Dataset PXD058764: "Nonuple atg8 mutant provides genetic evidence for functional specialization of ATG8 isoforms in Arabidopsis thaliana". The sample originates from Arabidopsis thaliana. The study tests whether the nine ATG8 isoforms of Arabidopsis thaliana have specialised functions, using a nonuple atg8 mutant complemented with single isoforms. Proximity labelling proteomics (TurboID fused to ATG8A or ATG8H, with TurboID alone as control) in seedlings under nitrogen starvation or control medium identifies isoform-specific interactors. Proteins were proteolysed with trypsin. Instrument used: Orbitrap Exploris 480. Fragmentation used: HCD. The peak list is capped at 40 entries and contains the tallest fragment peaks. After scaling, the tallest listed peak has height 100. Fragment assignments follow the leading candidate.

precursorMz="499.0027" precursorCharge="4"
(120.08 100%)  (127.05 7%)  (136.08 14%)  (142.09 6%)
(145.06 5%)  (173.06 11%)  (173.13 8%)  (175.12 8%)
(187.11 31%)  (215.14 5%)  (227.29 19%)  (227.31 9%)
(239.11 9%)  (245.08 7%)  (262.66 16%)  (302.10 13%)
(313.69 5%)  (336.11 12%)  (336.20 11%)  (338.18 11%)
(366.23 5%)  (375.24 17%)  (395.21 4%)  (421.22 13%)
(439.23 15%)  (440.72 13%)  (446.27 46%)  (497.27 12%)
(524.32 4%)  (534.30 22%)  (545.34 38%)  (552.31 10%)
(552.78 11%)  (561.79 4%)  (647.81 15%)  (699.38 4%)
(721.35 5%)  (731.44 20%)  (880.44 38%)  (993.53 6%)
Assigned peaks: 120.08 is immonium F | 145.06 is GD-CO internal | 173.06 is GD internal | 173.13 is a2 | 175.12 is y1 | 215.14 is TL internal | 239.11 is HT internal | 245.08 is DE internal | 302.10 is GDE internal | 336.11 is C[Methylthio]K[Carboxymethyl] internal | 338.18 is b3 | 366.23 is y6 2+ | 375.24 is y3 | 421.22 is b4-H2O | 439.23 is b4 | 440.72 is y7 2+ | 446.27 is y4 | 497.27 is y8 2+ | 524.32 is a5 | 534.30 is b5-H2O | 545.34 is y5 | 552.31 is b5 | 552.78 is y9-H2O 2+ | 561.79 is y9 2+ | 647.81 is y11 2+ | 699.38 is b6 | 721.35 is y12 2+ | 731.44 is y6 | 880.44 is y7 | 993.53 is y8
Top hit: SLHTLFGDELC[Methylthio]K[Carboxymethyl]VASLR
Reliability: 0.75